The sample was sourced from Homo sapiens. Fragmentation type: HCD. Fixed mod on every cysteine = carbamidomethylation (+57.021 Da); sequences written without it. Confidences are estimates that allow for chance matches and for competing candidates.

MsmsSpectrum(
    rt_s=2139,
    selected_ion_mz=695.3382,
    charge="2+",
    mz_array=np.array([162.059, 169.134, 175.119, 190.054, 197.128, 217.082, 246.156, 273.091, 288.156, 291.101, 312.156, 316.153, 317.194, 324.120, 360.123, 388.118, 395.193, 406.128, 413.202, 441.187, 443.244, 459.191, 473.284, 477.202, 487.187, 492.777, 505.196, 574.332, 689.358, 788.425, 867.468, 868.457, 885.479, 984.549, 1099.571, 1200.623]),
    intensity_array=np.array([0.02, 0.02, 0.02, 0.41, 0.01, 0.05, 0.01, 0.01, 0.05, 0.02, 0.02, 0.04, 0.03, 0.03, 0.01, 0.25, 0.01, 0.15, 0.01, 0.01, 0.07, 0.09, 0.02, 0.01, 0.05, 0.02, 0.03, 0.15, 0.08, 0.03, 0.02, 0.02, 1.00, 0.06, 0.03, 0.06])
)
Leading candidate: (ac)-M(ox)TDVPVDTGVAAR 0.99
Calculated mass: 1388.6606 Da
Intensity explained: 93%
From protein: Tumor protein D54 (TPD52L2, O43399)
Protein positions: 22-34
Taxon: Homo sapiens
Neutral mass: 1388.662 Da
Stretches of unproven order: G9-V10
Peak labels: 162.059: a1+; 169.134: internal-VP-CO; 175.119: y1+; 190.054: b1+; 197.128: internal-VP; 217.082: internal-TD; 246.156: y2+; 273.091: b2-H2O+; 291.101: b2+; 312.156: internal-DVP; 316.153: internal-TDV; 317.194: y3+; 388.118: b3-H2O+; 406.128: b3+; 413.202: internal-TDVP; 443.244: y9++; 473.284: y5+; 477.202: a4+; 487.187: b4-H2O+; 492.777: y10++; 505.196: b4+; 574.332: y6+; 689.358: y7+; 788.425: y8+; 867.468: y9-H2O+; 868.457: y9-NH3+; 885.479: y9+; 984.549: y10+; 1099.571: y11+; 1200.623: y12+